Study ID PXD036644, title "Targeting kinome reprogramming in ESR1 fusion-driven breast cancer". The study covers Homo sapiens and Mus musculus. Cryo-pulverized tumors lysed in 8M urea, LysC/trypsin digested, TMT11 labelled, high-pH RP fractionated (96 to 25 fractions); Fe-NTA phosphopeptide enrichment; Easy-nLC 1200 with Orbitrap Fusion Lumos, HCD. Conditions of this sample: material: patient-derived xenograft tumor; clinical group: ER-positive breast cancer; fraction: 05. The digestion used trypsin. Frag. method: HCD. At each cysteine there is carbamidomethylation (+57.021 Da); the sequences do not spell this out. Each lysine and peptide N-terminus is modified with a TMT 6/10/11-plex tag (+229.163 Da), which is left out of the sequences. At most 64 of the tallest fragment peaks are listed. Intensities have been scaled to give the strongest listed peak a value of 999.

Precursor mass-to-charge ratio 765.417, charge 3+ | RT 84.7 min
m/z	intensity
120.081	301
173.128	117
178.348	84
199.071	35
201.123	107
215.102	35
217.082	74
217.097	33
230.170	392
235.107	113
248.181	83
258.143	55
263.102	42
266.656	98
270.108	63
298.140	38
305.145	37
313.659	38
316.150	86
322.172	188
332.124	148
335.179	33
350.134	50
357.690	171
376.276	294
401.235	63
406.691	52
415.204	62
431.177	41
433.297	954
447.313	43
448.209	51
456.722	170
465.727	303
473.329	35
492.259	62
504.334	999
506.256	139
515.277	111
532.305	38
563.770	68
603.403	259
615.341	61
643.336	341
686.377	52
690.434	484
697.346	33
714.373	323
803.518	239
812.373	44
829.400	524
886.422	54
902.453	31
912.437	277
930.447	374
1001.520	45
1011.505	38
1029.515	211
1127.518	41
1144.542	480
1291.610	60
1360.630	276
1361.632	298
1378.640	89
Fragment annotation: 504.334 y3+; 433.297 y2+; 829.400 b6+; 690.434 y5+; 1144.542 b9+; 230.170 intact tag; 930.447 b7+; 643.336 b4+; 714.373 b5+; 120.081 Imm-F; 1361.632 b11-H2O+ isotope; 376.276 y1+; 912.437 b7-H2O+; 1360.630 b11-H2O+; 603.403 y4+; 803.518 y6+; 1029.515 b8+; 332.124 DFS-H2O internal; 173.128 TV-CO internal; 235.107 FS internal; 515.277 b3+; 201.123 TV internal; 1378.640 b11+; 316.150 DTV internal; 217.082 DT internal; 401.235 b2+; 615.341 a4+; 1291.610 b10+; 258.143 SVA internal; 686.377 a5+; 350.134 DFS internal; 1001.520 a8+; 812.373 b6-NH3+; 263.102 DF internal; 431.177 DTVD internal; 1127.518 b9-NH3+; 298.140 DTV-H2O internal; 1011.505 b8-H2O+; 199.071 DT-H2O internal; 215.102 VD internal; 217.097 FS-H2O internal; 697.346 b5-NH3+; 902.453 a7+
Best candidate: GNNQADTVDFSIISVAGK - 99%
Mods: only the fixed ones
Formula: C94[13C]8H166N24[15N]2O33
Monoisotopic mass: 2293.2320 Da
Matched intensity: 82%
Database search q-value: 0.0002
Precursor neutral mass: 2293.229 Da
Order not shown by the fragments: G1-N2